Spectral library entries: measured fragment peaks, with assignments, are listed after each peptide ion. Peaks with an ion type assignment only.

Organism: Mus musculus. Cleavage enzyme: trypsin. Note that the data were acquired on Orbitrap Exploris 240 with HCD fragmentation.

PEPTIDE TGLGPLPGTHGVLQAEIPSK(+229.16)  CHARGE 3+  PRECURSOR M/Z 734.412
110.070 14% [imm H]; 155.079 8% [int. GP]; 159.074 8% [b2]; 172.105 2% [int. QA-CO]; 183.146 6% [int. PL-CO];
195.085 2% [int. HG]; 200.100 2% [int. QA]; 201.084 2% [int. AE]; 211.141 4% [int. PL]; 230.167 30% [cleaved tag];
242.147 2% [int. LQ]; 254.146 2% [b3-H2O]; 256.125 2% [int. PGT]; 268.161 4% [int. LGP]; 272.156 2% [b3];
280.680 11% [y3++]; 294.152 2% [int. HGV]; 311.167 2% [b4-H2O]; 329.142 2% [int. QAE]; 329.177 2% [b4];
376.270 22% [y1]; 393.182 4% [int. PGTH]; 450.203 6% [int. PGTHG]; 463.301 24% [y2]; 485.752 2% [b11-H2O++];
521.304 3% [b6-H2O]; 535.288 2% [b12-H2O++]; 542.341 2% [y3-H2O]; 549.269 10% [int. PGTHGV]; 560.352 100% [y3];
673.433 12% [y4]; 691.372 2% [b15-H2O++]; 784.464 2% [y5-H2O]; 802.474 4% [y5]; 831.956 2% [y14++];
873.511 6% [y6]; 988.506 2% [b11]; 1001.560 2% [y7]; 1087.570 4% [b12]; 1114.650 3% [y8];
1200.649 3% [b13]
Match confidence: secure

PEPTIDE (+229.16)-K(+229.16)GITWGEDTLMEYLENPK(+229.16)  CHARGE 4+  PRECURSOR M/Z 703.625
136.074 52% [imm Y]; 215.136 3% [int. IT]; 226.079 2% [int. EN-H2O]; 230.166 16% [cleaved tag]; 233.092 2% [int. ME-CO];
237.164 7% [y2++]; 243.130 5% [int. LE]; 244.089 2% [int. EN]; 261.086 9% [int. ME]; 265.114 4% [int. EY-CO];
293.108 2% [int. EY]; 376.270 22% [y1]; 379.264 3% [b3++]; 406.190 1% [int. EYL]; 420.782 1% [b4-H2O++];
424.148 2% [int. MEY]; 429.788 5% [b4++]; 473.321 80% [y2]; 522.826 6% [b5++]; 551.337 9% [b6++];
569.352 2% [y3-H2O]; 570.336 3% [y3-NH3]; 587.362 20% [y3]; 587.419 2% [b1]; 615.856 17% [b7++];
644.441 2% [b2]; 664.366 2% [b8-H2O++]; 673.368 72% [b8++]; 698.390 6% [y4-H2O]; 714.886 27% [b9-H2O++];
716.402 19% [y4]; 723.891 100% [b9++]; 729.531 2% [a3]; 757.523 3% [b3]; 771.427 18% [b10-H2O++];
780.432 60% [b10++]; 829.483 6% [y5]; 837.445 1% [b11-NH3++]; 845.951 21% [b11++]; 858.567 4% [b4];
901.467 3% [b12-H2O++]; 910.471 35% [b12++]; 992.002 2% [b13++]; 1104.557 1% [y7-NH3]; 1230.706 1% [b7];
1345.731 3% [b8]; 1446.774 2% [b9]
Match confidence: secure